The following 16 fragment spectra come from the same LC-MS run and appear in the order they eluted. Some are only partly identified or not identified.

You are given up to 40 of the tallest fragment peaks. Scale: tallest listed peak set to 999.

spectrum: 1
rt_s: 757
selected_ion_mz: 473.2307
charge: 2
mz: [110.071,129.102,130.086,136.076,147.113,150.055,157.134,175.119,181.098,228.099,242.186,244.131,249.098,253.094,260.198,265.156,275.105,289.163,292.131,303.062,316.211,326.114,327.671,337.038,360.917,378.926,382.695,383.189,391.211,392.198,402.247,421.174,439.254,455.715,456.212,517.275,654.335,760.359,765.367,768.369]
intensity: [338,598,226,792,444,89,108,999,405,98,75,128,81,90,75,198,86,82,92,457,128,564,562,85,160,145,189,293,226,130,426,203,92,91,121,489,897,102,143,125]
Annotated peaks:
- 175.12: y1
- 654.34: y5
- 136.08: imm(Y)
- 327.67: y5++
- 517.28: y4
- 402.25: y3
- 110.07: imm(H)
- 383.19: y6-NH3++
- 382.70: y6-H2O++
- 765.37: y6-NH3
- 292.13: b2
- 253.09: internal-HD
- 275.11: b2-NH3
- 289.16: y2
Peptide call: YQHDINR - near certain
Elemental formula: C40H60N14O13

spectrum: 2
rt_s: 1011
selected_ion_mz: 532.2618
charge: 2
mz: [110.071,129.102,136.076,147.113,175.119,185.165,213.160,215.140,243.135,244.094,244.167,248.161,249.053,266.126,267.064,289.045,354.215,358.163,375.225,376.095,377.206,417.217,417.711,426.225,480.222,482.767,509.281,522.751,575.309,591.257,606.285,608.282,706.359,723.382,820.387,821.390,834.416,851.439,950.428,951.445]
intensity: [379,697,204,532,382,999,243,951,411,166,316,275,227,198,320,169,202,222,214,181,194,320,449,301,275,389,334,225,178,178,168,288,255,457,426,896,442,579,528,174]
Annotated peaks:
- 215.14: a2
- 821.39: y7
- 129.10: y1-H2O
- 147.11: y1
- 950.43: y8
- 243.14: b2
- 248.16: y2
- 706.36: y6
- 358.16: b3
- 377.21: y3
Peptide call: LEDETVETK - near certain
Elemental formula: C44H74N10O20

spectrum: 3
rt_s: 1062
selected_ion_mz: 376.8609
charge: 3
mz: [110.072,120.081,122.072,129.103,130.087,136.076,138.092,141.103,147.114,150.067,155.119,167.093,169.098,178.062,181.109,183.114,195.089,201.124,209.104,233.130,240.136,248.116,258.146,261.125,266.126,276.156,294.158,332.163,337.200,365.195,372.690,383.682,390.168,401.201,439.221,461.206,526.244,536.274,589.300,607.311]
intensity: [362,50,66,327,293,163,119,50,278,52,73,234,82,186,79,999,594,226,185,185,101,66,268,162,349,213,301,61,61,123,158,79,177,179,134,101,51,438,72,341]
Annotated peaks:
- 536.27: y4
- 110.07: imm(H)
- 266.13: internal-GHA
- 607.31: y5
- 129.10: y1-H2O
- 294.16: internal-VGH
- 130.09: y1-NH3
- 147.11: y1
- 258.15: y2-H2O
- 201.12: a2
- 276.16: y2
- 401.20: y7++
- 390.17: internal-PYE
- 136.08: imm(Y)
- 372.69: y6++
- 439.22: y3
- 365.20: internal-VGHA
- 461.21: internal-APYE
- 589.30: y5-H2O
- 332.16: internal-APY
Peptide call: EVVGHAPYEK - near certain
Elemental formula: C51H77N13O16

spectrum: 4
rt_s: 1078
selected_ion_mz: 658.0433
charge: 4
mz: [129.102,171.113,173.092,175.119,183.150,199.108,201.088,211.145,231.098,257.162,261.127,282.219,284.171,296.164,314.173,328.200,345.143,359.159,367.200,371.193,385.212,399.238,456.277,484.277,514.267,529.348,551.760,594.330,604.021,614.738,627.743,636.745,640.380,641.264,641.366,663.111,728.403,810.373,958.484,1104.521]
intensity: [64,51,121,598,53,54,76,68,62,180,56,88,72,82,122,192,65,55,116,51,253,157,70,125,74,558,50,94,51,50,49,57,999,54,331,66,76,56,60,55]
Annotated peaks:
- 385.21: y3
- 314.17: y5++
- 173.09: a2
- 201.09: b2
- 728.40: y6
- 514.27: y4
- 284.17: y2
- 129.10: y1-H2O
- 958.48: y8
- 810.37: y21+++
Peptide call: AEPTEEGNNNNDEKETETIETHK - very likely
Elemental formula: C105H165N31O48

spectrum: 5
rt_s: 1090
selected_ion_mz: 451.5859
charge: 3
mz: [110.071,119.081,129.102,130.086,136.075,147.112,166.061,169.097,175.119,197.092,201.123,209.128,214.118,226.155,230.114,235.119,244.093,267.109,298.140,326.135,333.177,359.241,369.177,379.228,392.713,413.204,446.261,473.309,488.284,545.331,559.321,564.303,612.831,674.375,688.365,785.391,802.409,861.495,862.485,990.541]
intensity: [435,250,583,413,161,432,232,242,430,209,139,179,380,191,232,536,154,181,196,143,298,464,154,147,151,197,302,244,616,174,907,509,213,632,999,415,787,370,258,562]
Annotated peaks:
- 129.10: y1-H2O
- 990.54: y8
- 564.30: y9++
- 110.07: imm(H)
- 147.11: y1
- 130.09: y1-NH3
- 861.50: y7
- 612.83: y10++
- 226.16: b2
- 209.13: b2-NH3
Peptide call: KPHEFNRPSLK - near certain
Elemental formula: C61H97N19O16

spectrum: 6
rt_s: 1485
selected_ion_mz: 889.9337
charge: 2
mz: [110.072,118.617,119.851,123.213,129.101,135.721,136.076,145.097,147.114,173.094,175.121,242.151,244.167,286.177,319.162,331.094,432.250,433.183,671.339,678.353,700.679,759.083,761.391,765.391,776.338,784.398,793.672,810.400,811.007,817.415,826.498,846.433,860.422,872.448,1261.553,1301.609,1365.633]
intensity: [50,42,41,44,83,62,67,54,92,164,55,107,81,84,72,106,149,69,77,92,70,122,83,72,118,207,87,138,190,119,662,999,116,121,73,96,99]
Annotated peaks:
- 173.09: b2
- 432.25: y4
- 817.42: y7
- 1365.63: y12
- 147.11: y1
- 286.18: b3
- 129.10: y1-H2O
- 671.34: y6-NH3
- 1261.55: y11-NH3
- 319.16: y3
- 145.10: a2
Peptide call: TAIQSNTM(+15.99)VEQQLGDK - very likely
Elemental formula: C72H123N21O29S

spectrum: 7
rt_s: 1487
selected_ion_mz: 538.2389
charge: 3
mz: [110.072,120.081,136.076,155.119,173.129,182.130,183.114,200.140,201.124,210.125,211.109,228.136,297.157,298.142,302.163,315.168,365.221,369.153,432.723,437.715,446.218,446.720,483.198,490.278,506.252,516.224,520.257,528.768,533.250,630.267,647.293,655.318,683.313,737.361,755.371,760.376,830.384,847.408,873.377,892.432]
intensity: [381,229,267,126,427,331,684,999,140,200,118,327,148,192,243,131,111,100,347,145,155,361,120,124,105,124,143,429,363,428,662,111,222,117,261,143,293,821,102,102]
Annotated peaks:
- 110.07: imm(H)
- 136.08: imm(Y)
- 120.08: imm(F)
- 873.38: y7
Peptide call: YGSPTPHGYEDFSR - toss-up

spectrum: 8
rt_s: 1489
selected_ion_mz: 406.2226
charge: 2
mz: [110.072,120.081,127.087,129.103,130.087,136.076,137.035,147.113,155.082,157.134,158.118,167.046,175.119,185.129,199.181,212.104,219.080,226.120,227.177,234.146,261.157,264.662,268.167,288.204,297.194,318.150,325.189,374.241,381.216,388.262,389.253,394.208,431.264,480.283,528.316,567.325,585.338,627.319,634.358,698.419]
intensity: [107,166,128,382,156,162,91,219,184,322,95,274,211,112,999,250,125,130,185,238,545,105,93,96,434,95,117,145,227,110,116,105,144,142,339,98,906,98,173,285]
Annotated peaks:
- 129.10: y1-H2O
- 157.13: a2
- 234.15: y2
- 381.22: y3
- 147.11: y1
- 634.36: y6-CH4SO
- 120.08: imm(F)
- 130.09: y1-NH3
- 480.28: y4
- 185.13: b2
- 627.32: y5
- 268.17: b3-CH4SO
Peptide call: LAM(+15.99)VFSK - near certain
Elemental formula: C37H62N8O10S

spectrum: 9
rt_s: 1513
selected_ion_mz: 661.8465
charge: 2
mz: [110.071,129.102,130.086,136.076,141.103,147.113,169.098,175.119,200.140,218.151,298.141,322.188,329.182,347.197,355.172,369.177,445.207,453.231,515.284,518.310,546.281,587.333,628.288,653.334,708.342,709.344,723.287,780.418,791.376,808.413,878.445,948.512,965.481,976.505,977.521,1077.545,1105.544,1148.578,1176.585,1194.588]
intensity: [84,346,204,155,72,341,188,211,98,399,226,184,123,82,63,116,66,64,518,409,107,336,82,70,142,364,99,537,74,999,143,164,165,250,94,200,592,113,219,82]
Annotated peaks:
- 808.41: b6
- 1105.54: b9
- 780.42: a6
- 515.28: y5
- 218.15: y2
- 709.34: b5
- 129.10: y1-H2O
- 147.11: y1
- 976.51: b8
- 298.14: internal-PAE
- 1176.59: b10
- 130.09: y1-NH3
- 1077.55: a9
- 169.10: internal-PA
- 948.51: a8
- 136.08: imm(Y)
- 329.18: y3-H2O
- 369.18: internal-PAEA
- 1148.58: y10-H2O
- 546.28: b4
- 200.14: y2-H2O
- 347.20: y3
- 141.10: internal-PA-CO
- 653.33: precursor-NH3++
- 355.17: b5++
Peptide call: RNQFYVPAEAK - near certain
Elemental formula: C60H91N17O17
Likely co-fragmented peptide: GATQSGINFGNTR (2+, m/z 661.83): y1 175.12, b5 445.21, y6 708.34, y8 878.45, y9 965.48, y11 1194.59

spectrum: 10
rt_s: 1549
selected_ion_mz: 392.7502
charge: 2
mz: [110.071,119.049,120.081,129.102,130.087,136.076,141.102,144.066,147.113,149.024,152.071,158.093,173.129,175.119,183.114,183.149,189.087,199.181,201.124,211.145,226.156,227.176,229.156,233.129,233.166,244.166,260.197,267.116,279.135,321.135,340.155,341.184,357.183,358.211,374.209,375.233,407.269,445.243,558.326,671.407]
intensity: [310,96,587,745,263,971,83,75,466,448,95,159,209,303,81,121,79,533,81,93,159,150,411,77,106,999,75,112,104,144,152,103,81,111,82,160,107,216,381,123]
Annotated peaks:
- 244.17: y2
- 129.10: y1-H2O
- 199.18: a2
- 147.11: y1
- 558.33: y5
- 130.09: y1-NH3
- 445.24: y4
- 226.16: y2-H2O
- 227.18: b2
- 671.41: y6
- 358.21: y3
- 341.18: y3-NH3
Peptide call: LLLSNPK - near certain
Elemental formula: C36H65N9O10

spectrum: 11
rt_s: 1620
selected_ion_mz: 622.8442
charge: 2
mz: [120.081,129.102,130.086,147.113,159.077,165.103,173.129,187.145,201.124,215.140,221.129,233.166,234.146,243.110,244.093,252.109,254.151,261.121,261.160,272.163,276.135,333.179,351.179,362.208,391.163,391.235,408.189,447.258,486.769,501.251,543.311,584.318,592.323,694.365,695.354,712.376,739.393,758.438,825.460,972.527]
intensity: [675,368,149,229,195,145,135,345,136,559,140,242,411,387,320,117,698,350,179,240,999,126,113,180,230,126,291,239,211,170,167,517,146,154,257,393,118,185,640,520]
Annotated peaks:
- 254.15: b3-H2O
- 120.08: imm(F)
- 825.46: y7
- 972.53: y8
- 584.32: y5
- 234.15: y2
- 712.38: y6
- 129.10: y1-H2O
- 695.35: y6-NH3
- 233.17: internal-LF-CO
- 272.16: b3
- 447.26: y4
- 147.11: y1
- 486.77: y8++
- 159.08: b2
- 261.16: internal-LF
- 543.31: y9++
- 694.37: y6-H2O
- 130.09: y1-NH3
- 201.12: internal-SL
- 173.13: internal-SL-CO
- 252.11: internal-HN
- 351.18: internal-HNV
Peptide call: ASLFLQHNVSK isolated at M+1 - very likely
Elemental formula: C56H90N16O16

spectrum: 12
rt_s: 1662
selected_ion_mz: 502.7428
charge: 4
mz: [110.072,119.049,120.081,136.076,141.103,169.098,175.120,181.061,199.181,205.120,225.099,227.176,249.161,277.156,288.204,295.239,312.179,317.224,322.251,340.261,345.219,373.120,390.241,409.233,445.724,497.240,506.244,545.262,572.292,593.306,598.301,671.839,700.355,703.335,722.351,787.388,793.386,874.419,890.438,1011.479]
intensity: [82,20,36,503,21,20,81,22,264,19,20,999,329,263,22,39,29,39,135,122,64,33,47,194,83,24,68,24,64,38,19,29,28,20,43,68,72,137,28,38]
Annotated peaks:
- 136.08: imm(Y)
- 249.16: a2
- 277.16: b2
- 409.23: y3
- 874.42: y7
- 110.07: imm(H)
- 175.12: y1
- 506.24: y8++
- 787.39: y6
- 572.29: y4
- 1011.48: y8
- 120.08: imm(F)
- 671.84: y11++
- 312.18: y2
- 700.36: y5
- 497.24: y12+++
- 225.10: internal-HS
- 205.12: y3++
- 598.30: y10++
Peptide call: YLQNM(+15.99)FALHSSQYPHR - near certain
Elemental formula: C90H130N26O25S
Likely co-fragmented peptide: LPAEAEAFR (2+, m/z 502.26): y5 593.31, y6 722.35, y7 793.39, y8 890.44

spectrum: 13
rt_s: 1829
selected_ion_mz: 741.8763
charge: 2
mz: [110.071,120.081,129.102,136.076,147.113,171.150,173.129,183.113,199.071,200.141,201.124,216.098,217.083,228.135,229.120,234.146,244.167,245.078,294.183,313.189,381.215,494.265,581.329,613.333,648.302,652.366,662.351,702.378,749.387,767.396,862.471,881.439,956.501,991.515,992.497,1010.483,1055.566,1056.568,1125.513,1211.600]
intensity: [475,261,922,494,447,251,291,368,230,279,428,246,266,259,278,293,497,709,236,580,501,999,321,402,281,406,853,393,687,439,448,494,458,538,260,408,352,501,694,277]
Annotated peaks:
- 494.27: y4
- 129.10: y1-H2O
- 662.35: y6
- 749.39: y7
- 991.52: y9
- 244.17: a3
- 136.08: imm(Y)
- 862.47: y8
- 147.11: y1
- 201.12: b2
- 183.11: b2-H2O
- 234.15: y2
- 173.13: a2
- 1211.60: y11
- 216.10: internal-SAG
Peptide call: LSAGYELSPAPYSK - near certain
Elemental formula: C68H103N15O22

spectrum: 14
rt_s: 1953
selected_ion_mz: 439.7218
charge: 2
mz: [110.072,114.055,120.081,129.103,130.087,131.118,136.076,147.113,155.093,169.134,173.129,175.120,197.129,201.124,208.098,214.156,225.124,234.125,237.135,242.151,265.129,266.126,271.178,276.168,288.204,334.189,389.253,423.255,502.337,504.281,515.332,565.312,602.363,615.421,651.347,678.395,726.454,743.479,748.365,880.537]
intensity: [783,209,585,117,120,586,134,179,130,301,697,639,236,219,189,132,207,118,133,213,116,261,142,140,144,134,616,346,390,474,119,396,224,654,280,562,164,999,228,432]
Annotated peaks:
- 175.12: y1
- 389.25: y3
- 120.08: imm(F)
- 504.28: y4
- 651.35: y5
- 748.37: y6-NH3
- 114.06: b1
- 276.17: y2
Peptide call: (+42.01)-ANFDLTR - near certain
Elemental formula: C38H59N11O13

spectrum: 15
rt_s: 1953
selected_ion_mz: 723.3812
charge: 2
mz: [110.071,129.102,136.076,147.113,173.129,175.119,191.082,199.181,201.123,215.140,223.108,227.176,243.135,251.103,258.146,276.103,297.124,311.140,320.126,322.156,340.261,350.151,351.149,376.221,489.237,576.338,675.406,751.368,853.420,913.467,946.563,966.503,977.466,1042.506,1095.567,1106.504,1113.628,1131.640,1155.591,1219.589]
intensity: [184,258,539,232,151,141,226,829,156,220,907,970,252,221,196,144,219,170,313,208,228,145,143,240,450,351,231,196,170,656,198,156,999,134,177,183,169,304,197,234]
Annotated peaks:
- 977.47: y8
- 227.18: b2
- 199.18: a2
- 913.47: y8-CH4SO
- 489.24: y8++
- 129.10: y1-H2O
- 1219.59: y10
- 147.11: y1
- 340.26: b3
- 1155.59: y10-CH4SO
- 258.15: y2-H2O
- 751.37: y6
- 1106.50: y9
- 1042.51: y9-CH4SO
Peptide call: ILLEPENM(+15.99)LTEK - very likely
Elemental formula: C63H108N14O22S

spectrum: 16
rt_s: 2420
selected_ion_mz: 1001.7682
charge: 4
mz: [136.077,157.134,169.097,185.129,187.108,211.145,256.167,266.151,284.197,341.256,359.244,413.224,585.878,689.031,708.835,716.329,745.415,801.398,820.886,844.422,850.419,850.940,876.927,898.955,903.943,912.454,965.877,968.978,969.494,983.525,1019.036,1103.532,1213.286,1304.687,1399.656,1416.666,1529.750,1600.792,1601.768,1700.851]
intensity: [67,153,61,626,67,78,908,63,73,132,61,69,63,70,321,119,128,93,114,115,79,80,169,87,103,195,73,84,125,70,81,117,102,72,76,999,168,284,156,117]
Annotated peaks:
- 1416.67: y12
- 256.17: b3
- 185.13: b2
- 708.84: y12++
- 1600.79: y14
- 1529.75: y13
- 157.13: a2
- 745.42: y6
- 1103.53: y9
- 968.98: b18++
- 850.42: y15++
- 211.15: internal-LP
- 1399.66: y12-NH3
- 284.20: internal-ALV
- 136.08: imm(Y)
- 266.15: internal-PPA
- 169.10: internal-PA
- 359.24: y3
Peptide call: LAALPPAFSSEKPYATEYALALVALPTDNEDKEEALR - very likely
Elemental formula: C181H283N43O59

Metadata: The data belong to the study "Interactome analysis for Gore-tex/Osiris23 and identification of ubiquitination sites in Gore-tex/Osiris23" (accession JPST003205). The biological material was derived from Drosophila melanogaster. The study asks how the ER protein Gore-tex/Osiris23 (Gox) drives nanopore formation in Drosophila olfactory hair cuticle through ER-phagy and endocytosis. Affinity purification mass spectrometry of tagged Gox expressed in S2 cells was used to find interacting proteins, and a PTM analysis mapped Gox ubiquitination sites. Conditions of this sample: strain: Schneider 2 (S2) cells; material: cultured cells; medium: Sf-900II serum-free medium. The sample was digested using trypsin.